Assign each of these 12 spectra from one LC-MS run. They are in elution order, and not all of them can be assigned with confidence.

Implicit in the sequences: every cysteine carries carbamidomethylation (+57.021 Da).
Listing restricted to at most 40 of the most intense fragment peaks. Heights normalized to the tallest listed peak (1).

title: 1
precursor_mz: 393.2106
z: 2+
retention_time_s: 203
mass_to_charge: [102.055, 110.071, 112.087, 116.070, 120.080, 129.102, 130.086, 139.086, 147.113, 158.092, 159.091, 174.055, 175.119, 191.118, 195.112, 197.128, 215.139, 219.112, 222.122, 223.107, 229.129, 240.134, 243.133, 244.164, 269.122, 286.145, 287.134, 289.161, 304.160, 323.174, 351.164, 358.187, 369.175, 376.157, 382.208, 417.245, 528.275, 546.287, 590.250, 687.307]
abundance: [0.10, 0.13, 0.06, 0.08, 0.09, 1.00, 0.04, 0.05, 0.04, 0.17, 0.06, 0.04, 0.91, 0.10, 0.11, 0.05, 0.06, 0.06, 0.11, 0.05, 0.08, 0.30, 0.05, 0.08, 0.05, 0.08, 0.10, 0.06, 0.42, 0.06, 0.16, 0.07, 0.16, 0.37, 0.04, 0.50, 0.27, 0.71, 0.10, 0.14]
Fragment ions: immonium E = 102.055 | immonium R-NH3 = 112.087 | y1-NH3 = 158.092 | y1 = 175.119 | int EL-CO = 215.139 | b3-H2O = 222.122 | b3 = 240.134 | int EL = 243.133 | y2-NH3 = 287.134 | y2 = 304.160 | b4-H2O = 351.164 | b4 = 369.175 | y3 = 417.245 | y4-H2O = 528.275 | y4 = 546.287
Peptide call: AAPELER (confidence 55%); anything else (confidence 45%)

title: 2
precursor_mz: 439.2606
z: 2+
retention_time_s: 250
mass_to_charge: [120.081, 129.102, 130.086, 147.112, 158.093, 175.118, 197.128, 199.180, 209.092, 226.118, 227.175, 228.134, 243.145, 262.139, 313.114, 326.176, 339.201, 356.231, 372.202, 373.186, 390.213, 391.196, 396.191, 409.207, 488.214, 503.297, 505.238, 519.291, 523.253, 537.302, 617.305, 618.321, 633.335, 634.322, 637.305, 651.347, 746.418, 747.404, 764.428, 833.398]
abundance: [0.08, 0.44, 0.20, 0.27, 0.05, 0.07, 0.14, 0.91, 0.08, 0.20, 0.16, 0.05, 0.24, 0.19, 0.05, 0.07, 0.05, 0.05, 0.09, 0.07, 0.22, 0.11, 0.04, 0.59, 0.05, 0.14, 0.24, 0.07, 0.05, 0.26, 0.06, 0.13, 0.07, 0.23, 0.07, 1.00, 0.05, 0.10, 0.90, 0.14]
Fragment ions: immonium F = 120.081 | y1-H2O = 129.102 | y1-NH3 = 130.086 | y1 = 147.112 | a2 = 199.180 | b2 = 227.175 | int LN = 228.134 | int NK = 243.145 | y2 = 262.139 | y5^2 = 326.176 | int LNK = 356.231 | int NKF = 390.213 | y3-H2O = 391.196 | y3 = 409.207 | int LNKF = 503.297 | int NKFD = 505.238 | y4-H2O = 519.291 | y4 = 537.302 | y5-H2O = 633.335 | y5-NH3 = 634.322 | y5 = 651.347 | y6-H2O = 746.418 | y6-NH3 = 747.404 | y6 = 764.428
Peptide call: LLNKFDK (confidence 99%)
Residues the ladder does not order: none

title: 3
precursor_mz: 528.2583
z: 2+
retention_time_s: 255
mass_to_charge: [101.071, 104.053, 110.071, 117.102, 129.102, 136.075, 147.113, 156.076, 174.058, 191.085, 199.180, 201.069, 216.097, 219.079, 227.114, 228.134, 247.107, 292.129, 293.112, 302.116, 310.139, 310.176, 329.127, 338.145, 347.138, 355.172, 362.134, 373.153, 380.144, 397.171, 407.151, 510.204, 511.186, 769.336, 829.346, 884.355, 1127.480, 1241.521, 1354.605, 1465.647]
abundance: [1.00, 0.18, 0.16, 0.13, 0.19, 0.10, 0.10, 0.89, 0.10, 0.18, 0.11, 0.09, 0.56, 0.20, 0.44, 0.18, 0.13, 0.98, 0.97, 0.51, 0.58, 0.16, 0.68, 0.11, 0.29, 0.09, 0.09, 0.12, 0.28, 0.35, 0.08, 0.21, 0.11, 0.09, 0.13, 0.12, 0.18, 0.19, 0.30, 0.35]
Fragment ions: no ion series assigned
Peptide call: unassigned

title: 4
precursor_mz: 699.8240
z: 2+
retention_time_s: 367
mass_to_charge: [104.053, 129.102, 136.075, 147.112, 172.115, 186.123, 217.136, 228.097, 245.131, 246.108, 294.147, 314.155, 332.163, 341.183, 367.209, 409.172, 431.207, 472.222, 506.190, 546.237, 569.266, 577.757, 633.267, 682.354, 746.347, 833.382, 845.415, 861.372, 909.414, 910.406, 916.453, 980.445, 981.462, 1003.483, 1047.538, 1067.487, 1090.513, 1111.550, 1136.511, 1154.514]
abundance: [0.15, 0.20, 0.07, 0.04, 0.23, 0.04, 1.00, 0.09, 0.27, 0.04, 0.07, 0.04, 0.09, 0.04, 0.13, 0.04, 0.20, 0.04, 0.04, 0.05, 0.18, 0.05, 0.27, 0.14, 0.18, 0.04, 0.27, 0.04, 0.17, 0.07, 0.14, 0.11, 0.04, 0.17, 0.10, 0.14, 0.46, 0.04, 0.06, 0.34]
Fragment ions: immonium M = 104.053 | y1-H2O = 129.102 | immonium Y = 136.075 | y1 = 147.112 | a2 = 217.136 | int SSA-H2O = 228.097 | b2 = 245.131 | int SSA = 246.108 | y2 = 294.147 | b3-H2O = 314.155 | b3 = 332.163 | y3-CH4SO = 367.209 | int SSAY = 409.172 | y3 = 431.207 | b5-H2O = 472.222 | y4 = 546.237 | y5-CH4SO = 569.266 | y10^2 = 577.757 | y5 = 633.267 | y6-CH4SO = 682.354 | y6 = 746.347 | y7-CH4SO = 845.415 | y7 = 909.414 | y8-CH4SO = 916.453 | y8 = 980.445 | y9-CH4SO = 1003.483 | y9 = 1067.487 | y10-CH4SO = 1090.513 | y10-H2O = 1136.511 | y10 = 1154.514
Peptide call: MLSSAYISDHM(ox)K (confidence 99%)
Residues the ladder does not order: M1-L2

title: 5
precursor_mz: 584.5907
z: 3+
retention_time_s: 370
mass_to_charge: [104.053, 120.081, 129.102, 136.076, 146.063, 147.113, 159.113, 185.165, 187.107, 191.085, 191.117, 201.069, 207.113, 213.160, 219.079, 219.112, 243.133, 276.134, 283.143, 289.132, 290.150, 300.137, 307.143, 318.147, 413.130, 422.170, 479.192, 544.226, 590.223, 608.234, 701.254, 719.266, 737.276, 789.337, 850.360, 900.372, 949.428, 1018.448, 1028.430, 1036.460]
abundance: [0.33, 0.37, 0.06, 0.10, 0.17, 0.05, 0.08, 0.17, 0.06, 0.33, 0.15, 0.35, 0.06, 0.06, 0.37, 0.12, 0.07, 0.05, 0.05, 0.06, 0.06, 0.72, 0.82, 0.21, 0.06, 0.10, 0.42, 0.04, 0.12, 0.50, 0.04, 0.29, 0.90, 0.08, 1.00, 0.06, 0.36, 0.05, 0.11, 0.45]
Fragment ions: no ion series assigned
Peptide call: unassigned

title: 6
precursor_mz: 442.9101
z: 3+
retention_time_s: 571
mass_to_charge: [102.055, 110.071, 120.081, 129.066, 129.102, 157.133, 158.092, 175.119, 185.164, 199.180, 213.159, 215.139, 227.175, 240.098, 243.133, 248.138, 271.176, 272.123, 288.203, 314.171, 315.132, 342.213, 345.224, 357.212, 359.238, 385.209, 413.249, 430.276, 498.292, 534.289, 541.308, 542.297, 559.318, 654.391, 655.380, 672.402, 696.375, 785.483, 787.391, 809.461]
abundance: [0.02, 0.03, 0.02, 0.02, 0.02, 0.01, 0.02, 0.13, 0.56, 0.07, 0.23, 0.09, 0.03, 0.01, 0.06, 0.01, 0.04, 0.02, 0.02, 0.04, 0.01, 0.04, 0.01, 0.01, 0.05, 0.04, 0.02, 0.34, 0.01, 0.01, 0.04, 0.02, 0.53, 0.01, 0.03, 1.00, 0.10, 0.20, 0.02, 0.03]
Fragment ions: immonium E = 102.055 | immonium H = 110.071 | immonium F = 120.081 | y1-NH3 = 158.092 | y1 = 175.119 | a2 = 215.139 | b2 = 243.133 | y2-NH3 = 271.176 | int DVG = 272.123 | y2 = 288.203 | y3 = 345.224 | int DVGL = 385.209 | y9-NH3^2 = 534.289 | y5-H2O = 541.308 | y5-NH3 = 542.297 | y5 = 559.318 | y6 = 696.375 | y7 = 809.461
Peptide call: IEQFIHDVGLR (confidence 98%)
Residues the ladder does not order: I1-E2, Q3-F4, D7-V8

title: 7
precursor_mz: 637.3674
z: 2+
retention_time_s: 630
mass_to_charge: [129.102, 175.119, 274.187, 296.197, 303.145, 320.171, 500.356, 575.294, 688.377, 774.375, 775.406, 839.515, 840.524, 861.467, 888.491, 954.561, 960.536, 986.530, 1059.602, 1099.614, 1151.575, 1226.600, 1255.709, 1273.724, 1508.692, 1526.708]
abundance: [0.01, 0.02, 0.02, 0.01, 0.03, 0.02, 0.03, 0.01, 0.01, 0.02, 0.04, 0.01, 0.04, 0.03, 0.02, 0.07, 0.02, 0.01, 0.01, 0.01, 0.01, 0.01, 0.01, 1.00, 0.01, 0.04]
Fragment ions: y1 = 175.119 | b2-NH3 = 303.145 | b2 = 320.171 | y4 = 500.356 | b6 = 774.375 | y8 = 954.561 | b8 = 986.530 | b9 = 1099.614 | prec = 1273.724
Peptide call: YRPELDLVLR (confidence 90%)
Residues the ladder does not order: Y1-R2, P3-D6, L7-V8

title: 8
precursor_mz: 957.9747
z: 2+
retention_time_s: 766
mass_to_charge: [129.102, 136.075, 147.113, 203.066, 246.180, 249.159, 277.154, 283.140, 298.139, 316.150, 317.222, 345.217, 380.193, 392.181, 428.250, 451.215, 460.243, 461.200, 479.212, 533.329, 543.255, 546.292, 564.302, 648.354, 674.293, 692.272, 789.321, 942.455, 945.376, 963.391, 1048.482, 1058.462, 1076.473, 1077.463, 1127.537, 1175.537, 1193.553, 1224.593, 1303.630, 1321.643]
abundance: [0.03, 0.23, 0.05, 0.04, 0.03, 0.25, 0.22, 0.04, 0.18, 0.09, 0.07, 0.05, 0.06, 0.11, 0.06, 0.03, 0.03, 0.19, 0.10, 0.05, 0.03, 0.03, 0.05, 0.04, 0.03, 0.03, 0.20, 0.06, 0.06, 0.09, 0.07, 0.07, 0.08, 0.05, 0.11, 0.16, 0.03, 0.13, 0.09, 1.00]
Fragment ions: no ion series assigned
Peptide call: unassigned

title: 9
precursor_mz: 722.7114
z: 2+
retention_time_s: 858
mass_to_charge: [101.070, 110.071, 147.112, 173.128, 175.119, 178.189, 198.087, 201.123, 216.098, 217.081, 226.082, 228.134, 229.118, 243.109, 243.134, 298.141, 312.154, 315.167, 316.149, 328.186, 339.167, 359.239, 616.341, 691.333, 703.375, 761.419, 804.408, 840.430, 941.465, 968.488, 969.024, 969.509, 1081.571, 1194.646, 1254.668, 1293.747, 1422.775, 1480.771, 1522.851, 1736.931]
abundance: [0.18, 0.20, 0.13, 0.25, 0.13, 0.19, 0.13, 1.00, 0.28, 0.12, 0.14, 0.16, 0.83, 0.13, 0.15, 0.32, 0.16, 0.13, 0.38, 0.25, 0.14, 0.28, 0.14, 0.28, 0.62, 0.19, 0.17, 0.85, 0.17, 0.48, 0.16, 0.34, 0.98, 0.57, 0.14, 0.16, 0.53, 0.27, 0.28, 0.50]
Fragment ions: no ion series assigned
Peptide call: no confident match

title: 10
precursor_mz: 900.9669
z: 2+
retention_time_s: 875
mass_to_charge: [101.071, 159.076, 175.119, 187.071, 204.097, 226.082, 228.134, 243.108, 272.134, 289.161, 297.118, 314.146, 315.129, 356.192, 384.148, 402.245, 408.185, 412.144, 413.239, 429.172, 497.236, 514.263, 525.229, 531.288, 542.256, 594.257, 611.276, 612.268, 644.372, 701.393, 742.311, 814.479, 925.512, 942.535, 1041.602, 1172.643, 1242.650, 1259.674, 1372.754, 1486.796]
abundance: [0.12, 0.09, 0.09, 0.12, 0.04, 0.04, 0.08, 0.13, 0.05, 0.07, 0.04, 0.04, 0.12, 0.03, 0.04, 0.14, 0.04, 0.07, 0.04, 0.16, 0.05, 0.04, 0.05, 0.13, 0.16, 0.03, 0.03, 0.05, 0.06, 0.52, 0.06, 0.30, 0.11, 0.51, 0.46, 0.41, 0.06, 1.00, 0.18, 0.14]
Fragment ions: no ion series assigned
Peptide call: no reliable match

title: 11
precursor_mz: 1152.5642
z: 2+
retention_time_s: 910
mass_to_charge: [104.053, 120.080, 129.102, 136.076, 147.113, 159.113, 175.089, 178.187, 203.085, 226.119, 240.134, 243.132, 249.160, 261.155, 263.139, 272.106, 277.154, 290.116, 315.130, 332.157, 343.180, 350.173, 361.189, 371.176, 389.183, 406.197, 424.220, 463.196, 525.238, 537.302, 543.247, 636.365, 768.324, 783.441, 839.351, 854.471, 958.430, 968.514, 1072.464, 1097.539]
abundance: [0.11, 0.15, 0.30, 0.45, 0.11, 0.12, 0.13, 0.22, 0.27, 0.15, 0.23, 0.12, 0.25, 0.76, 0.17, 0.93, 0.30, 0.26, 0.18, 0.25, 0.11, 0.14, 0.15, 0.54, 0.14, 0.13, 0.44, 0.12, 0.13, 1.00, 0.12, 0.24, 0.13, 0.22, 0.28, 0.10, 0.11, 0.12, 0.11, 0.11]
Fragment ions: immonium M = 104.053 | immonium F = 120.080 | y1-H2O = 129.102 | immonium Y = 136.076 | y1 = 147.113 | a2 = 175.089 | b2 = 203.085 | int LE = 243.132 | int YL-CO = 249.160 | y2 = 261.155 | int VY = 263.139 | b3-H2O = 272.106 | int YL = 277.154 | b3 = 290.116 | int ENA = 315.130 | int SVY-H2O = 332.157 | int SVY = 350.173 | a4 = 361.189 | b4-H2O = 371.176 | b4 = 389.183 | int YLE = 406.197 | y3 = 424.220 | y4 = 537.302 | y5 = 636.365 | y6 = 783.441 | y7 = 854.471 | y8 = 968.514
Peptide call: MASVYLEEGNLENAFVLYNK (confidence 99%)
Residues the ladder does not order: M1-A2, Y5-E12

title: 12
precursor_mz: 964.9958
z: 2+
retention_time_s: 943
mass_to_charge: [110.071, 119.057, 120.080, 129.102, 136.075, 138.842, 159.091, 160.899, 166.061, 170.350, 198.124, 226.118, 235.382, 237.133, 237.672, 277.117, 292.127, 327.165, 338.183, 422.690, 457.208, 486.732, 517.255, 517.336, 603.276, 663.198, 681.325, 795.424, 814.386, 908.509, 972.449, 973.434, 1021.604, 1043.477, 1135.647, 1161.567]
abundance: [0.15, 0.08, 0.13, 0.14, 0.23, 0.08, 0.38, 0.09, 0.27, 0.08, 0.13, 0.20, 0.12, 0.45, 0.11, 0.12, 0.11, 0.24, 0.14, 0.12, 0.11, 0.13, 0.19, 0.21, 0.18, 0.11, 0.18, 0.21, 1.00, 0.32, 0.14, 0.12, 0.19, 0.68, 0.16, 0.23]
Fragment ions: no ion series assigned
Peptide call: unassigned

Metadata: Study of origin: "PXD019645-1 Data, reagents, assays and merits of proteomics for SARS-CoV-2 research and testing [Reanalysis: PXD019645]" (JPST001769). Proteins were subjected to digestion with trypsin. The mass spectrometer was Orbitrap Fusion Lumos.